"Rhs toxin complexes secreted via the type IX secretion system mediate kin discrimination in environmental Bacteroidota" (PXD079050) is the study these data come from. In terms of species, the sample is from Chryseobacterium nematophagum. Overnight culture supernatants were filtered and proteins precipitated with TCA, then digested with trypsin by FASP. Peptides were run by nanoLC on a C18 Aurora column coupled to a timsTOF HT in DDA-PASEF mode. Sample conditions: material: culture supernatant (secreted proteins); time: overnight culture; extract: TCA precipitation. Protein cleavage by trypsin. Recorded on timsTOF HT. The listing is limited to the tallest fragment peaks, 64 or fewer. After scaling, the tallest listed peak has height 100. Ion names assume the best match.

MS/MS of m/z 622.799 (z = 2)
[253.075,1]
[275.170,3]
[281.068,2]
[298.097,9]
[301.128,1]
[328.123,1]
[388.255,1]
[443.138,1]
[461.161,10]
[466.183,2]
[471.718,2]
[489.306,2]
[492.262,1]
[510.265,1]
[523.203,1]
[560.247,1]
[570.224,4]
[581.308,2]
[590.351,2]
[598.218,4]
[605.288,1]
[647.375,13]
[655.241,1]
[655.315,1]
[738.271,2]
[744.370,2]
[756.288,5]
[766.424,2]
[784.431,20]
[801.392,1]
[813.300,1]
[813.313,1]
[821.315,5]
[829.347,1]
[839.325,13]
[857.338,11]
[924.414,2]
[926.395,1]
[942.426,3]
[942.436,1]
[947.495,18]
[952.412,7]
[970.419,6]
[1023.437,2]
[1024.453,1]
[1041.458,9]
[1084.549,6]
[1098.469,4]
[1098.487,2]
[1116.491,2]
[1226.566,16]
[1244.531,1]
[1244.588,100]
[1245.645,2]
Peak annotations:
mz,ion
275.170,y3
298.097,b2
301.128,internal-HY
328.123,b5^2+
388.255,y4
461.161,b3
489.306,y5
570.224,a4
590.351,y6
598.218,b4
647.375,y7
655.241,b5
738.271,b6-18
756.288,b6
766.424,y8-18
784.431,y8
839.325,b7-18
857.338,b7
942.426,a8
947.495,y9
952.412,b8-18
970.419,b8
1023.437,b9-18
1041.458,b9
1084.549,y10
1098.487,b10
1244.588,parent
Best match: C[Carbamidomethyl]HYHGTTIAGK, 0.99
Formula: C53H81N17O16S
Calculated monoisotopic mass: 1243.5768 Da
Explained intensity: 81%
Bond coverage: 10 of 10
From protein: Peptidyl-prolyl cis-trans isomerase (D1631_15770, A0A3M7TJ13)
Taxon: Chryseobacterium nematophagum
Neutral mass: 1243.583 Da